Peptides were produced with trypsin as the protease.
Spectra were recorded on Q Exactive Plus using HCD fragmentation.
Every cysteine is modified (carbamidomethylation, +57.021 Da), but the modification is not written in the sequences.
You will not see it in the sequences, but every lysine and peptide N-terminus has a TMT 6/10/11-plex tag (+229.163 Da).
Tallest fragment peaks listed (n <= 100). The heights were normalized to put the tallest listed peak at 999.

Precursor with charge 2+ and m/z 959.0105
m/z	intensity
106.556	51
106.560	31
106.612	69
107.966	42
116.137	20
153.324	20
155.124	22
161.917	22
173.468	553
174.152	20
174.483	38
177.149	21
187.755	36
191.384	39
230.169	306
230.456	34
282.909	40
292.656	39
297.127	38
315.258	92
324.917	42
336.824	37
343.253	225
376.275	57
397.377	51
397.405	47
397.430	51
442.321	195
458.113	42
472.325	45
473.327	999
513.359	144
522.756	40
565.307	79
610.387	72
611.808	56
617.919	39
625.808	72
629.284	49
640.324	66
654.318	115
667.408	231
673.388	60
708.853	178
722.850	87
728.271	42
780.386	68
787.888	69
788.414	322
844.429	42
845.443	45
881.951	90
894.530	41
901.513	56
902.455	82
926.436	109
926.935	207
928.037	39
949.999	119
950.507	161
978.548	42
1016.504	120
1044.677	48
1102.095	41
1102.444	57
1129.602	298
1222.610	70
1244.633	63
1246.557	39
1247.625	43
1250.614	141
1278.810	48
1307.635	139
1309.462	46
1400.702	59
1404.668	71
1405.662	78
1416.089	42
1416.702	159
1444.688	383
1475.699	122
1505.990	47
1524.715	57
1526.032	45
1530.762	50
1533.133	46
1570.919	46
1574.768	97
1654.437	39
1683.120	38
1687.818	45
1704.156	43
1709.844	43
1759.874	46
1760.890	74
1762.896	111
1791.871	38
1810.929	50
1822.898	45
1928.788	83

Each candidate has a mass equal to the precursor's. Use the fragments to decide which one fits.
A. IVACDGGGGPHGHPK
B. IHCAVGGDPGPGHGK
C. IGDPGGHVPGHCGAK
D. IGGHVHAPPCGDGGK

Answer: A

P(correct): 0.99
Assignments: tag ion = 230.169, a1 = 315.258, b1 = 343.253, y1 = 376.275, b2 = 442.321, y2 = 473.327, b3 = 513.359, y10^2 = 565.307, y3 = 610.387, b11^2 = 625.808, b12^2 = 654.318, y4 = 667.408, b4 = 673.388, b13^2 = 722.850, y14^2 = 787.888, b5 = 788.414, b6 = 845.443, y6 = 901.513, b7 = 902.455, p-H2O^2 = 949.999, p-NH3^2 = 950.507, b9 = 1016.504, y10 = 1129.602, a11 = 1222.610, y11 = 1244.633, b11 = 1250.614, b12 = 1307.635, y12 = 1404.668, y12 iso1 = 1405.662, a13 = 1416.702, b13 = 1444.688, y13 = 1475.699, y14 = 1574.768